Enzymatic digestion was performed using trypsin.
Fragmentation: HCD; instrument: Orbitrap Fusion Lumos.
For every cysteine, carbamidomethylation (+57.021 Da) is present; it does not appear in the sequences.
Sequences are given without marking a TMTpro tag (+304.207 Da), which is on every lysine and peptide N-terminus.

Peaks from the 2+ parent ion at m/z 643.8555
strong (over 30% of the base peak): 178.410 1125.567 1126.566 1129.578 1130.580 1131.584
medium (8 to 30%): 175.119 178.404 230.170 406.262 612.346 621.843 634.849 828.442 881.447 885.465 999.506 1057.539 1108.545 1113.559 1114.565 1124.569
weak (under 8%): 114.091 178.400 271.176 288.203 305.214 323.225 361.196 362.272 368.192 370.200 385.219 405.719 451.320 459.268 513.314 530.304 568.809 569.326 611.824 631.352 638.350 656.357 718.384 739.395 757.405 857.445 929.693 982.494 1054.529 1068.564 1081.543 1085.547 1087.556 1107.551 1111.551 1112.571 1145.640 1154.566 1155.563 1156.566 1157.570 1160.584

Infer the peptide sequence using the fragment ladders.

Precursor m/z = 643.8555, charge = 2+, neutral mass = 1285.696 Da.

y series (read from the C-terminus; start 19.018, water plus a proton):
y1 175.119: +156.101 = R
y2 288.203: +113.084 = L/I
y4 459.268: +171.065 = possibly G + N (order not shown)
y5 530.304: +71.036 = A
y6 631.352: +101.048 = T
y7 718.384: +87.032 = S
y8 881.447: +163.063 = Y
From the final y ion to the full peptide (MH+): 405.26 = T with the terminal +304.21

b series (read from the N-terminus; start 1.007, a proton):
b1 406.262: +405.255 = T with the terminal +304.21
b2 569.326: +163.064 = Y
b3 656.357: +87.031 = S
b4 757.405: +101.048 = T
b5 828.442: +71.037 = A
b6 885.465: +57.023 = G
b7 999.506: +114.041 = N
End of the b ladder to MH+ - H2O: 269.19 = possibly L/I + R (order not shown)

The matching peptide is TYSTAGNLR; 1285.695 Da is its calculated mass. Note that the steps do not separate L from I.

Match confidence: 0.99
Peaks accounted for: 175.119 (y1); 271.176 (y2-NH3); 288.203 (y2); 305.214 (cleaved tag); 385.219 (y3-NH3); 406.262 (b1); 459.268 (y4); 530.304 (y5); 569.326 (b2); 631.352 (y6); 634.849 (precursor-H2O++); 638.350 (b3-H2O); 656.357 (b3); 718.384 (y7); 739.395 (b4-H2O); 757.405 (b4); 828.442 (b5); 881.447 (y8); 885.465 (b6); 999.506 (b7)